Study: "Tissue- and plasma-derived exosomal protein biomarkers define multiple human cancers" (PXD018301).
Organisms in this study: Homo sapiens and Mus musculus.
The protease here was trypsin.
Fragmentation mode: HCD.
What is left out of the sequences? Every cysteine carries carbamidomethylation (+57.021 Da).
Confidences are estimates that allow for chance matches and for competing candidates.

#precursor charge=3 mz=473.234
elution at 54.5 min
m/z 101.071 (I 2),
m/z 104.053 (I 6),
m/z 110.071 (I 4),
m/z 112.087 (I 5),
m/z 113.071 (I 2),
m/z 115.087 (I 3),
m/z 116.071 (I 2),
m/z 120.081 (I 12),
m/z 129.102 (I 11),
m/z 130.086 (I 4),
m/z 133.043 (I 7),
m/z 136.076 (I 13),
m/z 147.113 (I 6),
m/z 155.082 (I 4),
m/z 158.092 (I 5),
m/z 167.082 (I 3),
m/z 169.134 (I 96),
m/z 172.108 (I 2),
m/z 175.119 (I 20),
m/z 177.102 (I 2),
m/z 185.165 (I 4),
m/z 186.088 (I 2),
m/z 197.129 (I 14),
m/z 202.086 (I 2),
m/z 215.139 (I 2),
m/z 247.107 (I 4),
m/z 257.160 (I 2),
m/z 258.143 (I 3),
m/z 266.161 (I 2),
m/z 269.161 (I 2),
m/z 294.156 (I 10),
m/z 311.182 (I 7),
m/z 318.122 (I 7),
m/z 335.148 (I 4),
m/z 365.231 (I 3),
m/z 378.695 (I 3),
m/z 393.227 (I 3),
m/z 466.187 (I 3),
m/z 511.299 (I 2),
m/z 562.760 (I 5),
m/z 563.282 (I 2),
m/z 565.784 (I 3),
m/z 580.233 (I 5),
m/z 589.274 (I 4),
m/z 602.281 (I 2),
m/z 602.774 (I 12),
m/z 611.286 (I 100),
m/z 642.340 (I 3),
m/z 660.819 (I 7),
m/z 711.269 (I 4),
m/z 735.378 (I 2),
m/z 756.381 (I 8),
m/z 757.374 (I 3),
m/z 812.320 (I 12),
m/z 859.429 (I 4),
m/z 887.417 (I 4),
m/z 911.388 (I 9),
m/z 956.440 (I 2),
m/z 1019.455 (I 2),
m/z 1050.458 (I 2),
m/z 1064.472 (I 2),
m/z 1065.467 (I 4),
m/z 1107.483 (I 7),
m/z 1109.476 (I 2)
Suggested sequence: PVPGRVTMNMCR (secure)
Modified residues: only the fixed ones; Molecular formula: C57H100N20O16S3; Cleavages seen: 10 of 11; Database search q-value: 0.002; Protein match: Alpha-2-macroglobulin (A2M, Q7SIH1); Precursor neutral mass: 1416.680 Da
Interpreted peaks: 104.053 imm M; 112.087 imm R-NH3; 133.043 imm C(cam); 155.082 int. PG; 158.092 y1-NH3; 169.134 a2; 175.119 y1; 197.129 b2; 311.182 int. PGR; 318.122 y2-NH3; 335.148 y2; 466.187 y3; 511.299 int. PGRVT; 562.760 y9(2+); 580.233 y4; 602.281 y10-H2O(2+); 602.774 y10-NH3(2+); 611.286 y10(2+); 642.340 int. PGRVTM; 660.819 y11(2+); 711.269 y5; 812.320 y6; 911.388 y7; 1050.458 y8-NH3; 1107.483 y9-NH3